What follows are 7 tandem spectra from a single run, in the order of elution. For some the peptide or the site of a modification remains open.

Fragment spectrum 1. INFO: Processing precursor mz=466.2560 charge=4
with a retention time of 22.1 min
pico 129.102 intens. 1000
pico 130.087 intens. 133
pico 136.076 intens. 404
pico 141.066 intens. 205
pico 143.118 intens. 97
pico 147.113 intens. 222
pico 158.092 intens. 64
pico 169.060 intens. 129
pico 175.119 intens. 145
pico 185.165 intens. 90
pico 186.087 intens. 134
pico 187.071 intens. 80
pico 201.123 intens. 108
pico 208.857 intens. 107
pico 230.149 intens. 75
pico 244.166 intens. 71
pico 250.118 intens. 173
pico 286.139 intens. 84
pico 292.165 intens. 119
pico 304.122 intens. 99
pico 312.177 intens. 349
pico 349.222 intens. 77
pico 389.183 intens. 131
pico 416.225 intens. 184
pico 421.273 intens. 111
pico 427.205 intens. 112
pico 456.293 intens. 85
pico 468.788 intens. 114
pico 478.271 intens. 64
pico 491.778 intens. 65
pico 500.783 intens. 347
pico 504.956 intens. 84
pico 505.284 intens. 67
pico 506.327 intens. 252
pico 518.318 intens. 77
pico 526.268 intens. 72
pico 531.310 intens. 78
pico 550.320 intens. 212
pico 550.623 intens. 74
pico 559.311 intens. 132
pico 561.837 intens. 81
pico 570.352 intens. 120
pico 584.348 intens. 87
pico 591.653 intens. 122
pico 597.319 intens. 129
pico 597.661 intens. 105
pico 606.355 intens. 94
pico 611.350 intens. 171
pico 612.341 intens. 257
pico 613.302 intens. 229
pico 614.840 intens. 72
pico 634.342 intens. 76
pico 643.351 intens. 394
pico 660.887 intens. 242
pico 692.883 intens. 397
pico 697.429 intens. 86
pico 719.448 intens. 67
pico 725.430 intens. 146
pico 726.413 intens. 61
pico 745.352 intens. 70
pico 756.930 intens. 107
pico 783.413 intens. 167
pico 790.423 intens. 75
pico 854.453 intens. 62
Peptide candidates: {"ANYKVGEVGSHLKM[+15.9949]ALK picked at isotope +1": "99%"}
Elemental formula: C82H137N23O24S | Calculated monoisotopic mass: 1859.9928 Da | Stretches of unproven order: A1-N2, G9-H11, L12-K13, M14-L16
Peak assignments:
- y1, 147.113
- y4, 478.271
- y6, 719.448
- y9^2, 500.783
- y10^2, 550.320
- y11^2, 614.840
- y12^2, 643.351
- y13^2, 692.883
- y14^2, 756.930
- y14^3, 504.956
- y15^3, 559.311
- b2, 186.087
- y1-H2O, 129.102
- y1-NH3, 130.087
- y9-H2O^2, 491.778
- y10-CH4SO^2, 518.318
- y12-CH4SO^2, 611.350
- y12-H2O^2, 634.342
- y13-CH4SO^2, 660.887
- b2-NH3, 169.060
- b7-NH3, 745.352
- a2, 158.092
- int. VGE, 286.139
- immonium Y, 136.076

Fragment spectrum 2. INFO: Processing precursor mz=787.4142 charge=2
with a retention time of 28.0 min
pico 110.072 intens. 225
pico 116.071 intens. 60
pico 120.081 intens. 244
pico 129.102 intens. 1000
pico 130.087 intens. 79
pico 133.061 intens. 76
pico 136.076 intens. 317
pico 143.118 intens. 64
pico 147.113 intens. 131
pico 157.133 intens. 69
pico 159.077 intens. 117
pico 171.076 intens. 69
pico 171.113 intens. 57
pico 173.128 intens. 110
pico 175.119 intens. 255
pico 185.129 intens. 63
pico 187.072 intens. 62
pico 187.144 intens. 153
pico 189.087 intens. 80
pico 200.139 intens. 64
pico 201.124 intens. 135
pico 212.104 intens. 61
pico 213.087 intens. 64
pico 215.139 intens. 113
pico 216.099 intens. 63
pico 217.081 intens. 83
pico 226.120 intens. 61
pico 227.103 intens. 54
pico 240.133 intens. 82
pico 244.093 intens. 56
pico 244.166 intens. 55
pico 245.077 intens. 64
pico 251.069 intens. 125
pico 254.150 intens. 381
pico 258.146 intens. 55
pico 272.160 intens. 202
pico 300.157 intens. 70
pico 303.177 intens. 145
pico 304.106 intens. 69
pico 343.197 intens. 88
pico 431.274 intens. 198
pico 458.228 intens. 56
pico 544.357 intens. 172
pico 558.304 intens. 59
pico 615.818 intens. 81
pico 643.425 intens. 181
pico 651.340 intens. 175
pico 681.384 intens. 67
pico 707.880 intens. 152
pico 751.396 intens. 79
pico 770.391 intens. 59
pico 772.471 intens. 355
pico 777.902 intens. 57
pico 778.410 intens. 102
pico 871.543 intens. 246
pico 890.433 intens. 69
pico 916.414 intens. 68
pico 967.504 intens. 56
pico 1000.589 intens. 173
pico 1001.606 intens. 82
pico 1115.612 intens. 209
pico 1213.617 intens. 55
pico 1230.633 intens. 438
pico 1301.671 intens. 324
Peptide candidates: {"ASLADDEVEVLKQR picked at isotope +1": "99%"}
Elemental formula: C66H113N19O25 | Calculated monoisotopic mass: 1571.8155 Da | Source protein: Uncharacterized protein (pdam_00015222, A0A3M6TAZ4) | Stretches of unproven order: none
Peak assignments:
- y1, 175.119
- y2, 303.177
- y3, 431.274
- y4, 544.357
- y5, 643.425
- y6, 772.471
- y7, 871.543
- y8, 1000.589
- y9, 1115.612
- y9^2, 558.304
- y10, 1230.633
- y10^2, 615.818
- y11, 1301.671
- y11^2, 651.340
- y12^2, 707.880
- y13^2, 751.396
- b2, 159.077
- b3, 272.160
- b4, 343.197
- b5, 458.228
- y10-NH3, 1213.617
- b3-H2O, 254.150
- a3, 244.166
- p-H2O^2, 777.902
- p-NH3^2, 778.410
- int. LA-CO, 157.133
- int. SL-CO, 173.128
- int. LA, 185.129
- int. AD, 187.072
- int. SL, 201.124
- int. DE-CO, 217.081
- int. DE, 245.077
- int. LAD, 300.157

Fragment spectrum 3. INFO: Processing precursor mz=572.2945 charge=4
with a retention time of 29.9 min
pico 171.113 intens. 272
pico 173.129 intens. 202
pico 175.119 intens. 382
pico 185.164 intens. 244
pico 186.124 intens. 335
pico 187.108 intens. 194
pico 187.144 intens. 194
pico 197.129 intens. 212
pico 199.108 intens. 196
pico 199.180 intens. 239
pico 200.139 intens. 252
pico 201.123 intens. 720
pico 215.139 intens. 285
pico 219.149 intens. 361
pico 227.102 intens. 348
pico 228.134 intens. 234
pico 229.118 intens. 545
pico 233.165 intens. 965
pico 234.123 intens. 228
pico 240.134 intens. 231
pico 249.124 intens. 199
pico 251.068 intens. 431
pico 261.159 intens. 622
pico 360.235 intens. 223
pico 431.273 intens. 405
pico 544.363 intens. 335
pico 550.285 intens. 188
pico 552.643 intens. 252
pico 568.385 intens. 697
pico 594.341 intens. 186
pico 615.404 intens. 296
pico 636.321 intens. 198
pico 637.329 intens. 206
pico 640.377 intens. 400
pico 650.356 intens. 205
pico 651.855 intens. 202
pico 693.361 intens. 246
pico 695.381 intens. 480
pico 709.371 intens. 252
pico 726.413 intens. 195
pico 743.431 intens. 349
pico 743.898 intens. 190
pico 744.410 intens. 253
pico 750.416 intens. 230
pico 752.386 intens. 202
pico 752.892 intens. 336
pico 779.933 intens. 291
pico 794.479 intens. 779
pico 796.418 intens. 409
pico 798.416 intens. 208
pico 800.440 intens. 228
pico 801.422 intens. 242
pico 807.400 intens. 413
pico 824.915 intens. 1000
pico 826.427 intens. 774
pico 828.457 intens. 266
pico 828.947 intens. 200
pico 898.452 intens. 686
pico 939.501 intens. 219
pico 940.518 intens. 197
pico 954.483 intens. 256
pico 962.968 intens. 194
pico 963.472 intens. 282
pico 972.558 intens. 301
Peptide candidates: {"IFVEFGSSDDSKSAAQALAGRK picked at isotope +2": "99%"}
Elemental formula: C99H158N28O34 | Calculated monoisotopic mass: 2283.1495 Da | Source protein: Splicing factor U2AF subunit (PMEA_00018294, A0AAU9X7I7) | Stretches of unproven order: I1-F2, S11-K12, S13-Q16, G20-K22
Peak assignments:
- y4, 431.273
- y5, 544.363
- y6, 615.404
- y10, 972.558
- y12^2, 594.341
- y13^2, 651.855
- y14^2, 709.371
- y15^2, 752.892
- y16^2, 796.418
- y17^2, 824.915
- y17^3, 550.285
- y18^2, 898.452
- b2, 261.159
- b3, 360.235
- b6, 693.361
- b19^2, 962.968
- y7-NH3, 726.413
- y15-H2O^2, 743.898
- a2, 233.165
- b19^2 M+1, 963.472

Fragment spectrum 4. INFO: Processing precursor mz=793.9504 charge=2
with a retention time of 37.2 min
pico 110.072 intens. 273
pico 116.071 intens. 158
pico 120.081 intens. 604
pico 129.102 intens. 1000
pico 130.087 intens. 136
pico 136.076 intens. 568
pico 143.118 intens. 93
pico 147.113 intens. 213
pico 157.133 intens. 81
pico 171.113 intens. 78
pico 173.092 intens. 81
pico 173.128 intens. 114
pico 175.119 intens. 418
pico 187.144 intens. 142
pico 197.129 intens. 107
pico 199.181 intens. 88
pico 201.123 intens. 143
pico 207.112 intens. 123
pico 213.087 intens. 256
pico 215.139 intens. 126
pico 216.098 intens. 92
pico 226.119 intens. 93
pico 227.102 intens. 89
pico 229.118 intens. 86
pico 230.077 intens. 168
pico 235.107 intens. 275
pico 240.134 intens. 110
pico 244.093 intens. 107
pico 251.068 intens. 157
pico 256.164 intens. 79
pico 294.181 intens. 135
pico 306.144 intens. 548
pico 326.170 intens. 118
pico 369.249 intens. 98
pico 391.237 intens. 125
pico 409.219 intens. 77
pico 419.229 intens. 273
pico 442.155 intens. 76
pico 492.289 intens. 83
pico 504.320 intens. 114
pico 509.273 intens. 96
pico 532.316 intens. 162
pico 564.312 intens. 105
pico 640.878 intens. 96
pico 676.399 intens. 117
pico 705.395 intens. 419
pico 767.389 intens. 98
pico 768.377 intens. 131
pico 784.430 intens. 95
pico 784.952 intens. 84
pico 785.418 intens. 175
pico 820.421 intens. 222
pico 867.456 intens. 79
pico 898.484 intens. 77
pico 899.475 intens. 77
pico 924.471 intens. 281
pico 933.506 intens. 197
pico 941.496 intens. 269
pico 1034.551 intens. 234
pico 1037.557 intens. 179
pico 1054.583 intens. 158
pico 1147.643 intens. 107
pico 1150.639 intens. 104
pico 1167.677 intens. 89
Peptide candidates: {"YAALLIGVAYGYRR picked at isotope +1": "99%"}
Elemental formula: C75H116N20O18 | Calculated monoisotopic mass: 1584.8776 Da | Source protein: ATP synthase F(0) complex subunit e, mitochondrial (PMEA_00030259, A0AAU9XVK2) | Stretches of unproven order: Y1-A2, G7-V8, A9-R13
Peak assignments:
- y1, 175.119
- y6, 785.418
- y8, 941.496
- y9, 1054.583
- y10, 1167.677
- y11^2, 640.878
- y12^2, 676.399
- b2, 235.107
- b3, 306.144
- b4, 419.229
- b5, 532.316
- y6-NH3, 768.377
- y7-NH3, 867.456
- y8-NH3, 924.471
- y9-NH3, 1037.557
- y10-NH3, 1150.639
- a2, 207.112
- a4, 391.237
- a5, 504.320
- p-H2O^2, 784.430
- int. AAL, 256.164
- int. AALL, 369.249
- immonium Y, 136.076

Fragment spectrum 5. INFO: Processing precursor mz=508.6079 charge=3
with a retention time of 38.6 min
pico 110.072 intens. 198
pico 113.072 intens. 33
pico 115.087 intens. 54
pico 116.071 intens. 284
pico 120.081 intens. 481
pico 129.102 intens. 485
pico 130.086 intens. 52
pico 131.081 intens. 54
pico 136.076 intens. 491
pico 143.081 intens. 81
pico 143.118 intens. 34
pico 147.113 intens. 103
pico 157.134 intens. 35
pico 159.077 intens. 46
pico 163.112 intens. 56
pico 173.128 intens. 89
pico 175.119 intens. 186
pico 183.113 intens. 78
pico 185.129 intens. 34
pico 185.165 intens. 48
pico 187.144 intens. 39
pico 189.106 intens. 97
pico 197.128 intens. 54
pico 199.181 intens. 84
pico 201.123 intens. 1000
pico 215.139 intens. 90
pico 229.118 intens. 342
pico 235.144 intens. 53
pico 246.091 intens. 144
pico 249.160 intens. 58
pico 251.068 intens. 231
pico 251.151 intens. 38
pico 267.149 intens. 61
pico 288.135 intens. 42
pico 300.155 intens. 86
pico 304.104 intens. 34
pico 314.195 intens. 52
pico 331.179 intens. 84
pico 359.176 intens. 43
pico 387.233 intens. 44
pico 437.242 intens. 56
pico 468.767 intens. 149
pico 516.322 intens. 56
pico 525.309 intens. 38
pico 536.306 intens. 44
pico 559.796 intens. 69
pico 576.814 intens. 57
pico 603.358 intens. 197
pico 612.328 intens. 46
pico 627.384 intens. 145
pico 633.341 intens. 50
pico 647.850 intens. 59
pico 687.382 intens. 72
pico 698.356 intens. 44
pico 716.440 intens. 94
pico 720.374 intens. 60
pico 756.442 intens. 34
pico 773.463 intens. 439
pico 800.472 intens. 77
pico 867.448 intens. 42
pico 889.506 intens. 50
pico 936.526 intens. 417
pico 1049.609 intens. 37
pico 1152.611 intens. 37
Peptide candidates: {"DLAACIYGLSNVKR picked at isotope +1": "90%"}
Peak assignments:
- y1, 175.119
- y4, 516.322
- y5, 603.358
- y6, 716.440
- y7, 773.463
- y7^2, 387.233
- y8, 936.526
- y8^2, 468.767
- y9, 1049.609
- y9^2, 525.309
- y10, 1152.611
- y10^2, 576.814
- y11^2, 612.328
- y12^2, 647.850
- b2, 229.118
- b3, 300.155
- y7-NH3, 756.442
- a2, 201.123
- int. AA-CO, 115.087
- int. AA, 143.081
- int. LA-CO, 157.134
- int. LA, 185.129
- int. AAC, 246.091
- int. ACI, 288.135
- int. LAAC, 359.176
- immonium Y, 136.076

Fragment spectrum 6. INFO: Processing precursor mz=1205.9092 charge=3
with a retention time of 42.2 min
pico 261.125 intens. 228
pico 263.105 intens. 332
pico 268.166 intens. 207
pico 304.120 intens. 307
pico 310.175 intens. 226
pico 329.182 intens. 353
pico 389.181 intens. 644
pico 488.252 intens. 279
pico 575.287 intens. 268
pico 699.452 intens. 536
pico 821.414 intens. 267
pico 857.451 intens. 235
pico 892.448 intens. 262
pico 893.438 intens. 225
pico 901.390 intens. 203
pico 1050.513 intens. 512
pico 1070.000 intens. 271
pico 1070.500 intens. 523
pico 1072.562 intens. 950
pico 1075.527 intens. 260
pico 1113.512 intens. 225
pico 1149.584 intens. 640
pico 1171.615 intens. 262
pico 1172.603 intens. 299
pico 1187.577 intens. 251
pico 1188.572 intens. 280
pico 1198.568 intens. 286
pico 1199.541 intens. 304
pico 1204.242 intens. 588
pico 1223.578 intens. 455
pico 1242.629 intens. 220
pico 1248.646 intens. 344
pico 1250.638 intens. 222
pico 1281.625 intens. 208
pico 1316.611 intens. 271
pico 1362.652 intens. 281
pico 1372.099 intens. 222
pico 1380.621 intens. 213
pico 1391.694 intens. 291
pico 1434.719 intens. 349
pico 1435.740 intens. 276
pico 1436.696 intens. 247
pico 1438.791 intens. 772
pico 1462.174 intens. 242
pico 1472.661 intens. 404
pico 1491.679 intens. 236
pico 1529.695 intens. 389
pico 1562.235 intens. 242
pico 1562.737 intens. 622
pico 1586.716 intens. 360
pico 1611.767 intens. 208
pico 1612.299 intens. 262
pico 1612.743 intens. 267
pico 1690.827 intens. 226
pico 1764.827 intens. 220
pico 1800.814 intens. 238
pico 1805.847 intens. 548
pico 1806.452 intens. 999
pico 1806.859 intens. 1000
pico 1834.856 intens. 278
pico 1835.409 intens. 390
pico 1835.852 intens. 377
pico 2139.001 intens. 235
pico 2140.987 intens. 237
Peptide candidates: {"TLNLNLGQQEEFSPLQGQCFEYTDREYVYK picked at isotope +3": "35%", "TLNLN[+0.9840]LGQQEEFSPLQGQCFEYTDREYVYK picked at isotope +2": "20%", "TLNLNLGQQ[+0.9840]EEFSPLQGQCFEYTDREYVYK picked at isotope +2": "5%"}
Peak assignments, taking the likeliest candidate:
- y2, 310.175
- y6, 857.451
- y14, 1800.814
- y17, 2139.001
- y17^2, 1070.000
- y18^2, 1113.512
- y24^2, 1472.661
- b3, 329.182
- b11-NH3, 1223.578
- p^2, 1806.859
- y17^2 M+1, 1070.500

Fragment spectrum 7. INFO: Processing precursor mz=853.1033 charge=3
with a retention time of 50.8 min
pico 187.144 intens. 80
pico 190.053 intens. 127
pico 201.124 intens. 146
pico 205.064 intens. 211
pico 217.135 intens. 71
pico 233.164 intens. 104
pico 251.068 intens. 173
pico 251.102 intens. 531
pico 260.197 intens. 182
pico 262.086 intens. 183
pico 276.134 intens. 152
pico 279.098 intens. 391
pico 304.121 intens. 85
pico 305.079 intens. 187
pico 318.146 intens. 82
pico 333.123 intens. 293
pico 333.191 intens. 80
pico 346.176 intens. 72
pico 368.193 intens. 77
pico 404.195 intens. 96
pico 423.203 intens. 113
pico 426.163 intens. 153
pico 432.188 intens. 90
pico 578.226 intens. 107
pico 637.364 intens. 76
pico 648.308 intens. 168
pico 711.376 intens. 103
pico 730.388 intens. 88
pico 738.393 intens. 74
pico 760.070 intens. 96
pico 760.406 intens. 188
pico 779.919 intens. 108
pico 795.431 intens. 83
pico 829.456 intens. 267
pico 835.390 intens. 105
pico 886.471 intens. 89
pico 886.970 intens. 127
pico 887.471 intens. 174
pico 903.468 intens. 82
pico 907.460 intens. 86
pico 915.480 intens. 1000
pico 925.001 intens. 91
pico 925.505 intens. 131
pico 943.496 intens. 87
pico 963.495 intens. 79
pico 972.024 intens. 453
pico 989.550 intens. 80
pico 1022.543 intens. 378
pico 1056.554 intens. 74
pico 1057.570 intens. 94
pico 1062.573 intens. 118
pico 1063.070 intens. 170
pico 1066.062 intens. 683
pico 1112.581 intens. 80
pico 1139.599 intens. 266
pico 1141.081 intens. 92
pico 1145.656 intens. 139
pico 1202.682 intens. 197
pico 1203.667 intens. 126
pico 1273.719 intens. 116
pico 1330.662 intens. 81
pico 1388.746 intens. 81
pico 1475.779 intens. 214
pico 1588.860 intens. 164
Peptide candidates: {"DYFSTIGDVVKAEVIRDWETGR picked at isotope +1": "90%"}
Elemental formula: C114H174N30O37 | Calculated monoisotopic mass: 2555.2656 Da | Source protein: RRM domain-containing protein (pdam_00004121, A0A3M6UCA4) | Stretches of unproven order: D1-Y2, K11-D17, W18-E19, T20-R22
Peak assignments:
- y3, 333.191
- y5, 648.308
- y12^2, 730.388
- y13^2, 779.919
- y14^2, 829.456
- y15^2, 886.970
- y16^2, 915.480
- y17^2, 972.024
- y18^2, 1022.543
- y19^2, 1066.062
- y20^2, 1139.599
- y20^3, 760.070
- b2, 279.098
- b3, 426.163
- y17-NH3^2, 963.495
- a2, 251.102
- y20^3 M+1, 760.406
- y15^2 M+1, 887.471

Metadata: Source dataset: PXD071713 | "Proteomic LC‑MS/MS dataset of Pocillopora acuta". The sample was obtained from Pocillopora acuta. The study asks which coral proteins change at the onset of metamorphosis, from swimming planula to the metamorphosis-committed settler (stage 4). Pools of larvae from distinct brooding Pocillopora acuta parent colonies were sampled at both stages to consider maternal carry-over effects. The sample: material: whole larvae (pool of 10); time: planula larva. Digestion protease: trypsin. Spectra from Q Exactive HF, fragmentation method HCD.